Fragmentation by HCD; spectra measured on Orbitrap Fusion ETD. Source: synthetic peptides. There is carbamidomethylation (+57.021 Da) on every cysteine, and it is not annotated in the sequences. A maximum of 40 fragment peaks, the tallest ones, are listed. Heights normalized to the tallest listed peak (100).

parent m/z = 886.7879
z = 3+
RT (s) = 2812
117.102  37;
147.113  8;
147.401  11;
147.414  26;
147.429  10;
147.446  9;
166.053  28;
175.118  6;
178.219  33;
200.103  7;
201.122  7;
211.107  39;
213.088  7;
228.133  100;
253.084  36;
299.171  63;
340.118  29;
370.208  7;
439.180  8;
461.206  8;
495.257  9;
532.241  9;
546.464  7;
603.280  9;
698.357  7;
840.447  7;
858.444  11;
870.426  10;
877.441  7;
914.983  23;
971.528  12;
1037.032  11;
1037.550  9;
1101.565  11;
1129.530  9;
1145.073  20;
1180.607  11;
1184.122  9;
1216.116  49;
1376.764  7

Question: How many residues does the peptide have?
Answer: Number of residues: 25.

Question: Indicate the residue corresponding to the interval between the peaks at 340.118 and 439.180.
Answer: Taking the difference yields 99.062, in agreement with valine (V), residue mass 99.068.

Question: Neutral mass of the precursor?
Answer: 2657.342 Da, where the mass equals 3 times (m/z − 1.00728).

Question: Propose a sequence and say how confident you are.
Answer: VQAASEMLLTAVQEHGAKLEIVSSM[+15.9949]
Certainty: 0.99

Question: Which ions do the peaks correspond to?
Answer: b2+ (228.133), b3+ (299.171), y23++ (1216.116), b2-NH3+ (211.107), y2+ (253.084), y3+ (340.118), y1+ (166.053), y17++ (914.983), y21++ (1145.073), y18++ (971.528), y19++ (1037.032), y20++ (1101.565), y16++ (858.444), y22++ (1180.607), y23-CH4SO++ (1184.122), y19++ isotope (1037.550), SEML internal (461.206), y4+ (439.180), b4+ (370.208), QA internal (200.103)